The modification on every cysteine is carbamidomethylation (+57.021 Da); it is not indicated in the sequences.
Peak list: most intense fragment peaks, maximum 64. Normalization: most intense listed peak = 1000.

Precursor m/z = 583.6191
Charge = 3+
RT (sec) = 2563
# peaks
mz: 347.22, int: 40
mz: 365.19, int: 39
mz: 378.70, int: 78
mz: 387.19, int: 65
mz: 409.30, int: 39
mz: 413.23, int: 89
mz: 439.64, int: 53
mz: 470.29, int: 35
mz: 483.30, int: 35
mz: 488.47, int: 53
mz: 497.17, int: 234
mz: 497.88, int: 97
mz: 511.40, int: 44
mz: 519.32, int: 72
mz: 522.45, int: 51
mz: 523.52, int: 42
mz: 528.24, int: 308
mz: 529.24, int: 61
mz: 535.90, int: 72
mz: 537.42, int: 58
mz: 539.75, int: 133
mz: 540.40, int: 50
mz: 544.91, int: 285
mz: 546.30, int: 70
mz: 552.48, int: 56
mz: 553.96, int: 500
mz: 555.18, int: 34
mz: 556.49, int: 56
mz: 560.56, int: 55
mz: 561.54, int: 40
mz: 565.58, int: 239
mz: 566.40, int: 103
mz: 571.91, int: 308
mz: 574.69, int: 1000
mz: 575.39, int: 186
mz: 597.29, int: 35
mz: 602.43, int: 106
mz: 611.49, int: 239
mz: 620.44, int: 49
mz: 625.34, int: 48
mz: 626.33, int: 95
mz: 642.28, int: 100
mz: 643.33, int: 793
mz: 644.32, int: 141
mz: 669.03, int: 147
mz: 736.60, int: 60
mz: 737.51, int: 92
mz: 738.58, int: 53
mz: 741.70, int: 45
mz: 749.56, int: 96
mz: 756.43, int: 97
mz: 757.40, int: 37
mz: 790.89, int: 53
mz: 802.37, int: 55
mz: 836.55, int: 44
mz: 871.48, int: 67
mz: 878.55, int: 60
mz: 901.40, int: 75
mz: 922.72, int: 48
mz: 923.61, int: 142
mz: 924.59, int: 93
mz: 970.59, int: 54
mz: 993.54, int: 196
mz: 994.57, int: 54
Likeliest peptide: K[+8.0142]PITATEEDLDDNNR[+10.0083] [0.99]
Formula: C58[13C]12H115N15[15N]6O30 | Theoretical neutral mass: 1747.8343 Da | Share of listed intensity explained: 53% | Cleavages seen: 8 of 14 | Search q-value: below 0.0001 | From protein: Ribosomal RNA small subunit methyltransferase H (rsmH, A6QG79) | Precursor neutral mass: 1747.835 Da | Residues the ladder does not order: K1-I3, T4-A5, N13-R15
Marked peaks:
ion	m/z
y(3)+	413.23
y(4)+	528.24
y(5)+	643.33
y(6)+	756.43
y(7)+	871.48
y(9)++	565.58
b(3)+	347.22
b(5)+	519.32
b(6)+	620.44
b(8)+	878.55
b(9)+	993.54
b(9)++	497.17
b(10)++	553.96
b(11)++	611.49
b(12)++	669.03
y(5)-H2O+	625.34
y(5)-NH3+	626.33
y(11)-H2O++	642.28
b(10)-H2O++	544.91
b(6)-H2O+ or b(11)-H2O++	602.43
b(7)+ or y(13)-H2O++	749.56
y(4)+ 13C	529.24
y(5)+ 13C	644.32
y(6)+ 13C	757.40
b(9)+ 13C	994.57

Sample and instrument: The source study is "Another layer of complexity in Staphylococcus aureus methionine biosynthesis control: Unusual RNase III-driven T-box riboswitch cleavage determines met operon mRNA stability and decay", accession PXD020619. Organism of origin: Staphylococcus aureus subsp. aureus str. Newman. Cleaved with trypsin. Peptides were fragmented with CID. Fragment m/z values are accurate only to about 0.5.